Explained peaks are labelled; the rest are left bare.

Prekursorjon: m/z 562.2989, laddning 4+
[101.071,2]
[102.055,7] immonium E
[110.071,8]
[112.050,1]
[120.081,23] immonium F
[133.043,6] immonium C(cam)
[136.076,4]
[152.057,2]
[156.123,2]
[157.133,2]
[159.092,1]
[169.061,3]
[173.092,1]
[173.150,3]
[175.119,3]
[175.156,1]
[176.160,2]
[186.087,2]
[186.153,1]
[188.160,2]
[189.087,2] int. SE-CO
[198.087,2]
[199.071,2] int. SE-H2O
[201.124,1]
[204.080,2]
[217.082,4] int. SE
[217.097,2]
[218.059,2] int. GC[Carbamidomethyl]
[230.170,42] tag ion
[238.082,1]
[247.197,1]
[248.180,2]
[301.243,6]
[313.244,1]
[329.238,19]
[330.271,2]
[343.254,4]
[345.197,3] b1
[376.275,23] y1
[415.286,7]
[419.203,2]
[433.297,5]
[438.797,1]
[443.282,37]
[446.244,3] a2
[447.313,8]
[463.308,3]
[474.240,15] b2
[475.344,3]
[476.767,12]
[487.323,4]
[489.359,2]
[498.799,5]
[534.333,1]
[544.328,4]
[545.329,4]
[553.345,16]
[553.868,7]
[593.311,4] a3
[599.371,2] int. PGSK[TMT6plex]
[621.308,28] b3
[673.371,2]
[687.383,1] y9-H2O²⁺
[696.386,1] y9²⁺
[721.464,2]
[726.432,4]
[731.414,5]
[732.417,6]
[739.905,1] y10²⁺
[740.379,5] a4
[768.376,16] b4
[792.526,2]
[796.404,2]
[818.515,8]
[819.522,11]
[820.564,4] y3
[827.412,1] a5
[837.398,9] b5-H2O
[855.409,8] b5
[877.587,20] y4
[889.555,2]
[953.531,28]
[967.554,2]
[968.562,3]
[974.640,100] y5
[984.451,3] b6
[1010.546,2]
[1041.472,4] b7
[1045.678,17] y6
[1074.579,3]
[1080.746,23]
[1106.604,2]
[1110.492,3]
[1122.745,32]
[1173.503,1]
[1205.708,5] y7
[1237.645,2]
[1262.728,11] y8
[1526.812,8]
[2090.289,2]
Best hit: [TMT6plex]-DEFFSEGC[Carbamidomethyl]APGSK[TMT6plex]K[TMT6plex]
How sure: very high
Alternatives: n/a
PTMs: a TMT 6/10/11-plex tag on the N-terminus, carbamidomethylation on C8, a TMT 6/10/11-plex tag on K13 and a TMT 6/10/11-plex tag on K14 | Chemical formula: C91[13C]12H159N20[15N]3O30S | Calculated mass: 2245.1658 Da | Precursor mass error: +0.3 ppm | Share of listed intensity explained: 51% | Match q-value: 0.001 | From protein: Serotransferrin (TF, P02787) | Taxon: Homo sapiens | Specificity: one end was not made by the enzyme

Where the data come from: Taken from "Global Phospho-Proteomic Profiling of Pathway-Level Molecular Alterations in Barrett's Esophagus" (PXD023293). Derived from Homo sapiens. Proteolysis: trypsin. What were the spectra measured on? Q Exactive HF-X. Fragments with a clear isotope pattern were recalculated as singly charged ions.